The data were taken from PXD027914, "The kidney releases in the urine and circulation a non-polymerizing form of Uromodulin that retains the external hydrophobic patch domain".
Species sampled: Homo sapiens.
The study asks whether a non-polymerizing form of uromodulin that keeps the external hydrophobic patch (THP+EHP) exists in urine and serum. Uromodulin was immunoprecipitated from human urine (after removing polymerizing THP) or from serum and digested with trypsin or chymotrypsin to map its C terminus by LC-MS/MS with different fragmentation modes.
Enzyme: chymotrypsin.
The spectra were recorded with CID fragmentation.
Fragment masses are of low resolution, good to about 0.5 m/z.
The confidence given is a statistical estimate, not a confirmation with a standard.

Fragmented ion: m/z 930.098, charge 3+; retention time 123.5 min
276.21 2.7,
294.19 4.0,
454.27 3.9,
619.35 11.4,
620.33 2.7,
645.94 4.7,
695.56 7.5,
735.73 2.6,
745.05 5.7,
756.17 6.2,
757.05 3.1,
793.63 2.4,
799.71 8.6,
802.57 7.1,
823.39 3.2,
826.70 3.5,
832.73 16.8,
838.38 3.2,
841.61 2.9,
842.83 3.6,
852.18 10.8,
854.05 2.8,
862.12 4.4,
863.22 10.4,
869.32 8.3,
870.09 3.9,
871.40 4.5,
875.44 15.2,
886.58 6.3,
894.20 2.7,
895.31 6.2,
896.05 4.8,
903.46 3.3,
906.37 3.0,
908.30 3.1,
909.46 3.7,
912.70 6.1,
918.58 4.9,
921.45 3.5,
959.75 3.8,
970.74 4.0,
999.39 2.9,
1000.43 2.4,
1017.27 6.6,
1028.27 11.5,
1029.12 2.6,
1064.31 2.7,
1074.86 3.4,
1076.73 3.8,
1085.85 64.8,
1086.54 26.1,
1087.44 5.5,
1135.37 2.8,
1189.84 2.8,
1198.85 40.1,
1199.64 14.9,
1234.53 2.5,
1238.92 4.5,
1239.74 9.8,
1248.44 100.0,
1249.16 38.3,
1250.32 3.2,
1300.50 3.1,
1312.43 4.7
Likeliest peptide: M(ox)ISRTPEVTC(cam)VVVDVSQDDPEVQF plus a sodium ion in place of a proton (+21.982 Da), site not determined (90%)
Precursor neutral mass: 2787.272 Da
Annotated peaks: 276.21: y2-H2O; 294.19: y2; 619.35: y5; 620.33: y5 13C; 695.56: b12^2+; 745.05: b13^2+; 802.57: b14^2+; 852.18: b15^2+; 871.40: y7; 959.75: b17^2+; 999.39: y8; 1085.85: b19^2+; 1086.54: y9; 1087.44: y9 13C; 1198.85: b21^2+; 1248.44: b22^2+; 1300.50: y11